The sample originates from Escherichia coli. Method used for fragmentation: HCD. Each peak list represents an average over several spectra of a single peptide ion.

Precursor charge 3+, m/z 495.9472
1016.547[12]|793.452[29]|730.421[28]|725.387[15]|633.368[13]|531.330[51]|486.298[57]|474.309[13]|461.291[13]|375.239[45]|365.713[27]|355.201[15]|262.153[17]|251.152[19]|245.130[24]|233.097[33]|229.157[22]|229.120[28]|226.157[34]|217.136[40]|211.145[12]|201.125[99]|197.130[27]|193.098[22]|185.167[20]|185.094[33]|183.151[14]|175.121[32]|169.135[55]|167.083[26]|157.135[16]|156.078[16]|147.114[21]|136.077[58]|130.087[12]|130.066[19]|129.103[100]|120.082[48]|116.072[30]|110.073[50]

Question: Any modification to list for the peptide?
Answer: The answer is no.

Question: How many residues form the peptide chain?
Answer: The peptide is 13 residues long.

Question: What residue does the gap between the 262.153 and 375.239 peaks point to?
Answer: They sit 113.086 apart, and that matches leucine or isoleucine (L/I) (residue mass 113.084).

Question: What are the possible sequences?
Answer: DLIKLDEQGVISR
Probability: 0.99

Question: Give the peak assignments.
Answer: 175.121: y1; 201.125: a2; 229.120: b2; 245.130: y2-NH3; 262.153: y2; 375.239: y3; 474.309: y4; 531.330: y5; 1016.547: y9